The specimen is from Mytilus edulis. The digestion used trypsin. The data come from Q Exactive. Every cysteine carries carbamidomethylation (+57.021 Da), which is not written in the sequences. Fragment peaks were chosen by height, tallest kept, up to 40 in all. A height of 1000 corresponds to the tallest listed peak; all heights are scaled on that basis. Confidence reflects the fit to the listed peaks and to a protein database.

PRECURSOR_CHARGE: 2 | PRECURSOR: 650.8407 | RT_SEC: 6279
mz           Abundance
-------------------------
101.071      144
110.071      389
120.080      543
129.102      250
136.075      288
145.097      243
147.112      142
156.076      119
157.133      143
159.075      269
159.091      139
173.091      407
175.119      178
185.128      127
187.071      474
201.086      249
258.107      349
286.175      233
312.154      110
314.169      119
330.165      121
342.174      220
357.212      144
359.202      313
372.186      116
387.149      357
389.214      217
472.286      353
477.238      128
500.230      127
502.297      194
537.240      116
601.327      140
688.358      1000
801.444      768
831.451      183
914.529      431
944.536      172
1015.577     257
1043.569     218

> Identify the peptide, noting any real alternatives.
{"DAAELISELPSR": "99%"}

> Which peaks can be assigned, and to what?
y6+ at 688.358, y7+ at 801.444, b2+ at 187.071, y8+ at 914.529, b4+ at 387.149, y4+ at 472.286, b3+ at 258.107, y3+ at 359.202, a2+ at 159.075, internal-AE at 201.086, y3-NH3+ at 342.174, y9+ at 1043.569, y1+ at 175.119, y5+ at 601.327, b5+ at 500.230, internal-ISE at 330.165, internal-AEL at 314.169, internal-ISE-H2O at 312.154
Further peaks fit a co-eluting peptide: TAIAIDTIINQK (2+, m/z 650.88): y1+ at 147.112, b2+ at 173.091, b3+ at 286.175, b4+ at 357.212, y3+ at 389.214, y4+ at 502.297, y7+ at 831.451, y8+ at 944.536, y9+ at 1015.577